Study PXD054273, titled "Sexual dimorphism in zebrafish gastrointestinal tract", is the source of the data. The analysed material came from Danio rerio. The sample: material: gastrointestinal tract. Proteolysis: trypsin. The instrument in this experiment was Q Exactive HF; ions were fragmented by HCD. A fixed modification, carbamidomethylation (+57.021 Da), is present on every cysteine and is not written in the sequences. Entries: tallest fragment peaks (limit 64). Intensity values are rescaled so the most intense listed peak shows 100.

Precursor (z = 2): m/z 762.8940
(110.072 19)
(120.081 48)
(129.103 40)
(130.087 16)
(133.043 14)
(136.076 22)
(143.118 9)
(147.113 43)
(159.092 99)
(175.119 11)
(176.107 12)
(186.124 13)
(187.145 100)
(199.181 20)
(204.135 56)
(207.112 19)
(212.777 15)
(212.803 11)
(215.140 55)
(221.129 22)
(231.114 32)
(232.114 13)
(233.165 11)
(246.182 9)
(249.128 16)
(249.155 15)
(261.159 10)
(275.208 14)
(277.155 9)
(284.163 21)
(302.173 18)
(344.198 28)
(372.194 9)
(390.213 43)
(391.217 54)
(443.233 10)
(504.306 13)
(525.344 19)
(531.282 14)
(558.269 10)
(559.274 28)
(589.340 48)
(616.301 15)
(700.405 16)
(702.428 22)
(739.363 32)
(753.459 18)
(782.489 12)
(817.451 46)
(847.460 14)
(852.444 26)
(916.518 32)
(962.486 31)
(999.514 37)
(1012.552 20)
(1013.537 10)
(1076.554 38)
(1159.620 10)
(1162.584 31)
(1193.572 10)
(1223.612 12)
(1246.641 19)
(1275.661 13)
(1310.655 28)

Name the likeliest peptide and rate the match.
{"TLSFCVDLPM[+15.9949]VVK": 0.90, "TLSFCVDLP[+15.9949]MVVK": 0.05}
The fragments leave the site open.

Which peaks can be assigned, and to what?
120.08 = F immonium; 129.10 = y1-H2O; 130.09 = y1-NH3; 133.04 = C(cam) immonium; 147.11 = y1; 187.15 = a2; 215.14 = b2; 246.18 = y2; 284.16 = b3-H2O; 302.17 = b3; 443.23 = internal-PM[+15.9949]VV; 525.34 = y5-CH4SO; 589.34 = y5; 702.43 = y6; 817.45 = y7; 916.52 = y8; 1012.55 = y9-CH4SO; 1076.55 = y9; 1159.62 = y10-CH4SO; 1223.61 = y10; 1310.66 = y11

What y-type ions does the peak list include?
y1, y2, y5, y6, y7, y8, y9, y10 and y11.